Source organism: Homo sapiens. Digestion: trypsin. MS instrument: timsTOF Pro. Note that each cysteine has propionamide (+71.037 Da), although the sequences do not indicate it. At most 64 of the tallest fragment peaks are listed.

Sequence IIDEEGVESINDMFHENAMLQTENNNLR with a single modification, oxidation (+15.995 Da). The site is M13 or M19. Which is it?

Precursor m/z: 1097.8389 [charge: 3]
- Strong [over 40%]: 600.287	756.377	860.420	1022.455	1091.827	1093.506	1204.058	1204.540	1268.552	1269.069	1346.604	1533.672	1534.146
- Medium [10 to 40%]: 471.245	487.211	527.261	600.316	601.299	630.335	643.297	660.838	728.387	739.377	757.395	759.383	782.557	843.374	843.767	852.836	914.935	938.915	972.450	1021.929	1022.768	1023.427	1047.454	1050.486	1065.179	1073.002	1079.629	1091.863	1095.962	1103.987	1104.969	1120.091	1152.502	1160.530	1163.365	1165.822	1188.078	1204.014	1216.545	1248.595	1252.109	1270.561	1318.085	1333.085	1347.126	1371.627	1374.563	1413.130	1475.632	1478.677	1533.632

site: M19 | peptide: IIDEEGVESINDMFHENAM(ox)LQTENNNLR. It is M19, and not M13, that fits b18^2 at 1022.455 and y10 at 1248.595.

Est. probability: 99%
Marked peaks:
471.245: b4
600.287: b5
630.335: y5
728.387: a7
756.377: b7
759.383: y6
860.420: y7
914.935: y15-H2O^2
972.450: b9
1022.455: b18^2
1091.827: parent-H2O^3
1095.962: b19^2
1103.987: y18^2
1152.502: b20^2
1160.530: y19^2
1204.058: y20^2
1216.545: b21^2
1248.595: y10
1268.552: y21^2
1318.085: y22^2
1346.604: y23^2
1475.632: y25^2